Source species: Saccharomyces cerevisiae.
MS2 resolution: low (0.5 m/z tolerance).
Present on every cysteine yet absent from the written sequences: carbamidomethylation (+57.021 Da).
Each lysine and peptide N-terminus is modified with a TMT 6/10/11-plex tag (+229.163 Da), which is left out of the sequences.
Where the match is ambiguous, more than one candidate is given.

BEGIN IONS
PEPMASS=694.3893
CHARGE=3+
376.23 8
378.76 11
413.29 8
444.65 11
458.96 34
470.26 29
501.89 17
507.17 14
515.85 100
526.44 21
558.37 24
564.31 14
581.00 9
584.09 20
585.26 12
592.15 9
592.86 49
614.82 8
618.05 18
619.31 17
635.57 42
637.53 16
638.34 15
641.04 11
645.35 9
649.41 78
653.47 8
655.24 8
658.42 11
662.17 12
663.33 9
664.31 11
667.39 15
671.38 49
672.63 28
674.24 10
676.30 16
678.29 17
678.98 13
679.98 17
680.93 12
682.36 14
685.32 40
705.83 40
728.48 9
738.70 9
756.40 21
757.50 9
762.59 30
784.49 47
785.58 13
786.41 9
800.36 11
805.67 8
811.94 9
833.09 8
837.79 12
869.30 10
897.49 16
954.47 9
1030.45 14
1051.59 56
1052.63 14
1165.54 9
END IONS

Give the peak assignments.
y_5 558.37
y_6 +L 671.38
y_7 +I 784.49
y_8 +L 897.49
y_10 +PG 1051.59
y_10 2+ 526.44
b_3 +FLE 619.31
b_4 +H 756.40
b_4 2+ 378.76
b_5 2+ +C 458.96
b_6 +N 1030.45
b_6 2+ 515.85
b_7 2+ +P 564.31
b_8 2+ +G 592.86
b_9 2+ +L 649.41
b_10 2+ +I 705.83
b_11 2+ +L 762.59
b_12 2+ +V 811.94
y_6-H2O 653.47
y_12-NH3 2+ 655.24
y_9 or b_15 2+ 954.47
b_4 isotope 757.50
y_7 isotope 785.58
y_10 isotope 1052.63

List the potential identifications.
1. FLEHCNPGLILVNLGR [high, 99%]